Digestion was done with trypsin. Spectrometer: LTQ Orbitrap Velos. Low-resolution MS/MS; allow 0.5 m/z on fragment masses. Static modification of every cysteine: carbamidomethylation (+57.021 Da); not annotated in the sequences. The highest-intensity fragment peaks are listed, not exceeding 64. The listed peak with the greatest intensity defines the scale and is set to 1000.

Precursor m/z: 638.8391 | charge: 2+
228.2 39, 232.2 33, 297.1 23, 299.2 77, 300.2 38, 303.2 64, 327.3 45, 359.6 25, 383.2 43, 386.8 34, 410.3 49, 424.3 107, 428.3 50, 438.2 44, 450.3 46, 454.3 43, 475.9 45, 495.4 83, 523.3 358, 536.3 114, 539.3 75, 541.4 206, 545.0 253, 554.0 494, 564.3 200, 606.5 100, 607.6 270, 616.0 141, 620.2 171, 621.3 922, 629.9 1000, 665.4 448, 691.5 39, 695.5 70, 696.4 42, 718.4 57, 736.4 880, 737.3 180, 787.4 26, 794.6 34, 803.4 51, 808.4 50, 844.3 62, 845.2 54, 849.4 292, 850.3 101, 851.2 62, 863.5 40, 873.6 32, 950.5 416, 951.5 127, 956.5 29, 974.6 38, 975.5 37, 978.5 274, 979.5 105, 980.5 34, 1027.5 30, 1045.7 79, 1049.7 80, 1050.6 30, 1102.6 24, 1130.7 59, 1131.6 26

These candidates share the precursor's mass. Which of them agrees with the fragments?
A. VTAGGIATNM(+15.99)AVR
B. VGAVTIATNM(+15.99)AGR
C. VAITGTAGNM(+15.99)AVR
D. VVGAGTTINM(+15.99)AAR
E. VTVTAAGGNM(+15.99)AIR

B, namely VGAVTIATNM(+15.99)AGR. Series b and y, matched ions: 2 for A, 17 for B, 3 for C, 6 for D and 4 for E.

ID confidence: almost certain
Identified fragments: 228.2 = b3; 232.2 = y2; 299.2 = a4; 303.2 = y3; 327.3 = b4; 410.3 = b5-18; 428.3 = b5; 450.3 = y4; 475.9 = y9^2; 523.3 = b6-18; 541.4 = b6; 564.3 = y5; 629.9 = precursor-18^2; 665.4 = y6; 695.5 = b8-18; 718.4 = y7-18; 736.4 = y7; 737.3 = y7 13C; 849.4 = y8; 850.3 = y8 13C; 950.5 = y9; 951.5 = y9 13C; 956.5 = b10-18; 974.6 = b10; 1027.5 = b11-18; 1045.7 = b11; 1049.7 = y10; 1050.6 = y10 13C